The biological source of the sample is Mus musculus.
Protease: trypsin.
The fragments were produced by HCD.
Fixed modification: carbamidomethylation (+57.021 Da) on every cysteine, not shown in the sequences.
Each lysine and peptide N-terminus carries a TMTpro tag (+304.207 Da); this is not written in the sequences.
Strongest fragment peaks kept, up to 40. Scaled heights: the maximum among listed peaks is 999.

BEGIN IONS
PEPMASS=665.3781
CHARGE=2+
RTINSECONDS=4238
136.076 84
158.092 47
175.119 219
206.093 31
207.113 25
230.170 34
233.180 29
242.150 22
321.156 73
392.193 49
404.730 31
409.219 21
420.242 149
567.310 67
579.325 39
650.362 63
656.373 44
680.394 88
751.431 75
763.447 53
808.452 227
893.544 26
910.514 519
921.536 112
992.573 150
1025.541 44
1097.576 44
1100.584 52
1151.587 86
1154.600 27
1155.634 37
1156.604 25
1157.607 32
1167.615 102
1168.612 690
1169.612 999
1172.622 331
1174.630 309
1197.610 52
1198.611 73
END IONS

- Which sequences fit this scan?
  {"DFLAGLAYR": "very strong"}

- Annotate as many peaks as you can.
  * 136.076 = imm. Y
* 158.092 = y1-NH3
* 175.119 = y1
* 242.150 = int(LAG)
* 321.156 = y2-NH3
* 392.193 = y3-NH3
* 409.219 = y3
* 420.242 = b1
* 567.310 = b2
* 579.325 = y5
* 650.362 = y6
* 656.373 = prec-H2O^2+
* 680.394 = b3
* 751.431 = b4
* 763.447 = y7
* 808.452 = b5
* 893.544 = a6
* 910.514 = y8
* 921.536 = b6
* 992.573 = b7
* 1155.634 = b8